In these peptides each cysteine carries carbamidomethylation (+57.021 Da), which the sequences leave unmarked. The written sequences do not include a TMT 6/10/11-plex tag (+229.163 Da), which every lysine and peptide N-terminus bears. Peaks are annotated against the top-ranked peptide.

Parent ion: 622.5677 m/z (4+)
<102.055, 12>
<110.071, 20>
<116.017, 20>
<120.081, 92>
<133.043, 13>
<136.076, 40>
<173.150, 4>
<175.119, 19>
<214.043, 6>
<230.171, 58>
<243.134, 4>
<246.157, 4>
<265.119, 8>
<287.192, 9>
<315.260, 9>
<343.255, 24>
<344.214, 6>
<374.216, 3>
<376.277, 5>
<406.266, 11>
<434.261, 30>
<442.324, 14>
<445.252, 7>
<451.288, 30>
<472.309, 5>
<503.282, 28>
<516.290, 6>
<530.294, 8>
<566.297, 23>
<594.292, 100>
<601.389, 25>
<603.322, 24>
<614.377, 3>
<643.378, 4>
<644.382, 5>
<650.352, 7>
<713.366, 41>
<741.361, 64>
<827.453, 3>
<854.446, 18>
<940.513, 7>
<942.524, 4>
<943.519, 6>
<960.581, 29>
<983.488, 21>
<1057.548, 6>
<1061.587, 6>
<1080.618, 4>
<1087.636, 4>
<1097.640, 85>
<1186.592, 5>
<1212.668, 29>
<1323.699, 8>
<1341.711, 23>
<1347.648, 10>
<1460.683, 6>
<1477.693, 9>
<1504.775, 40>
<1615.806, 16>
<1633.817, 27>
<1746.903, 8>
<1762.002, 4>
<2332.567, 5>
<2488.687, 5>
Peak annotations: 102.055 = Imm-E; 110.071 = Imm-H; 120.081 = Imm-F; 133.043 = Imm-C(cam); 136.076 = Imm-Y; 175.119 = y1; 230.171 = cleaved tag; 243.134 = internal-LE; 246.157 = y2; 287.192 = b1; 374.216 = y3; 406.266 = a2; 434.261 = b2; 445.252 = y4; 516.290 = y5; 566.297 = a3; 594.292 = b3; 603.322 = y6; 713.366 = a4; 741.361 = b4; 854.446 = b5; 960.581 = y7; 983.488 = b6; 1080.618 = y8-NH3; 1097.640 = y8; 1212.668 = y9; 1323.699 = y10-H2O; 1341.711 = y10; 1504.775 = y11; 1615.806 = y12-H2O; 1633.817 = y12; 1746.903 = y13
Best hit: GFCFLEYEDHKSAAQAR (confident, 99%)
Modifications: only the fixed ones
Molecular formula: C105[13C]8H169N27[15N]2O32S
Theoretical neutral mass: 2486.2418 Da
Protein: Heterogeneous nuclear ribonucleoprotein R (HNRNPR, O43390)
Protein positions: 290-306

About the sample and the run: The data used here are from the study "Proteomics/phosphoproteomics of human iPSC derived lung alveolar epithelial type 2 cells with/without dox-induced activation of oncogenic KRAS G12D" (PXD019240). This one is from Homo sapiens. Recorded for this sample: strain: iPSC line with NKX2-1 GFP and SFTPC tdTomato reporters; material: iPSC-derived alveolar epithelial type 2 cells; genotype: doxycycline-inducible KRAS G12D in AAVS1; extract: whole proteome; tmt mix: doxycycline vs vehicle. Proteins were subjected to digestion with trypsin. Instrument used: Q Exactive HF-X. Charge deconvolution was applied to those fragments whose charge was readable.